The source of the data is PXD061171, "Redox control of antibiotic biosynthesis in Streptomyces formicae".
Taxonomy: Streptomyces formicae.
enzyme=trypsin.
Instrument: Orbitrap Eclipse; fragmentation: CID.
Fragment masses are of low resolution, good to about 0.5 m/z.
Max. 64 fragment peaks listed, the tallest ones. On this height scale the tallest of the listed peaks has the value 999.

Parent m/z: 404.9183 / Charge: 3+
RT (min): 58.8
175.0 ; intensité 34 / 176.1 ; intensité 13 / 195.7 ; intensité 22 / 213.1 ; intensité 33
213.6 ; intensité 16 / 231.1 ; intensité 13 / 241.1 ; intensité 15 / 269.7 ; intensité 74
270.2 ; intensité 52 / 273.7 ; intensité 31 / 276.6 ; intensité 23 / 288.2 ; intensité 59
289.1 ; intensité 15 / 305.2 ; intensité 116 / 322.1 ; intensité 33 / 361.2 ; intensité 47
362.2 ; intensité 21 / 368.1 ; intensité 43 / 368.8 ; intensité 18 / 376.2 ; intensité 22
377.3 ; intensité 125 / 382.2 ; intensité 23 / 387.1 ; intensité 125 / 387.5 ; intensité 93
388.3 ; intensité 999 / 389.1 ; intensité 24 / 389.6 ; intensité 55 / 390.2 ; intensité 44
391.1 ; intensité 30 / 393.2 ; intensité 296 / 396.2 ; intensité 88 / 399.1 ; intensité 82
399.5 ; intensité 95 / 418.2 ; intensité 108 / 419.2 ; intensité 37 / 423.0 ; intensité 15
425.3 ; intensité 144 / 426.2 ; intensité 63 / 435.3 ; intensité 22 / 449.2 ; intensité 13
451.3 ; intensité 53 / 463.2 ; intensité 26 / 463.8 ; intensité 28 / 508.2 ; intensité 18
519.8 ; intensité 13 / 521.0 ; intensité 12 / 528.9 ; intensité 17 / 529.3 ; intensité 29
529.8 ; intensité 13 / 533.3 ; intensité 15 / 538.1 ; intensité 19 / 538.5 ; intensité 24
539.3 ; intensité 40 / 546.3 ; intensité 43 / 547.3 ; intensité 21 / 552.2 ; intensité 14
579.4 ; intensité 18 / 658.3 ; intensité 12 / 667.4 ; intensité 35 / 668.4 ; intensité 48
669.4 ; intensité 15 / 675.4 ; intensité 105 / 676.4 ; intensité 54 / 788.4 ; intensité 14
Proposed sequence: (tmtpro)-IQELHIR (99%)
Modifications: a TMTpro tag on the N-terminus
Molecular formula: C48[13C]7H94N14[15N]2O14
Mass error: +1.6 ppm
Intensity explained: 23%
Bonds covered: 6 of 6
Observed mass: 1211.733 Da
Residues the ladder does not order: none
Assignments: y1 (175.0) | y3^2 (213.1) | y4^2 (269.7) | y2 (288.2) | precursor-H2O^3 (399.1) | b1 (418.2) | b1 M+1 (419.2) | y3 (425.3) | b5^2 (463.2) | b2-NH3 (529.3) | b2 (546.3) | b2 M+1 (547.3) | y5 (667.4) | b3 (675.4) | b3 M+1 (676.4) | b4 (788.4)